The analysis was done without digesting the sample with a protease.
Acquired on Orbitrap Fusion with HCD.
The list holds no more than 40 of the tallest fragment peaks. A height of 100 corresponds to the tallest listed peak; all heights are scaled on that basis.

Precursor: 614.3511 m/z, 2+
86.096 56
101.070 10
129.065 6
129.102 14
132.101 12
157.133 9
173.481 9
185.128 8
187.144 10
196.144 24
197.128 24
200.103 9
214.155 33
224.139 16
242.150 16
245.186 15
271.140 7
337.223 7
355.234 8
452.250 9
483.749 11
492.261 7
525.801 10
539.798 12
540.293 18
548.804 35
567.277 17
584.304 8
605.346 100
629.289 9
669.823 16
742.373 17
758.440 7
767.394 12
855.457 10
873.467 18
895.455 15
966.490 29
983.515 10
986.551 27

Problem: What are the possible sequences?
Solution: QLLDDKAQALL 0.99

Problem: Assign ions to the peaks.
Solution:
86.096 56 immonium L/I
101.070 10 a1
129.065 6 ?
129.102 14 ?
132.101 12 y1
157.133 9 int(AL-CO)
173.481 9 ?
185.128 8 int(AL)
187.144 10 ?
196.144 24 ?
197.128 24 ?
200.103 9 int(AQ)
214.155 33 a2
224.139 16 b2-H2O
242.150 16 b2
245.186 15 y2
271.140 7 int(AQA)
337.223 7 b3-H2O
355.234 8 b3
452.250 9 b4-H2O
483.749 11 b9-NH3++
492.261 7 b9++
525.801 10 ?
539.798 12 b10-H2O++
540.293 18 b10-NH3++
548.804 35 b10++
567.277 17 b5-H2O
584.304 8 ?
605.346 100 precursor-H2O++
629.289 9 ?
669.823 16 ?
742.373 17 ?
758.440 7 y7
767.394 12 b7-NH3
855.457 10 y8-H2O
873.467 18 y8
895.455 15 b8-NH3
966.490 29 b9-NH3
983.515 10 b9
986.551 27 y9

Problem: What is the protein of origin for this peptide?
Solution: Separin (ESPL1, Q14674), residues 672 to 682.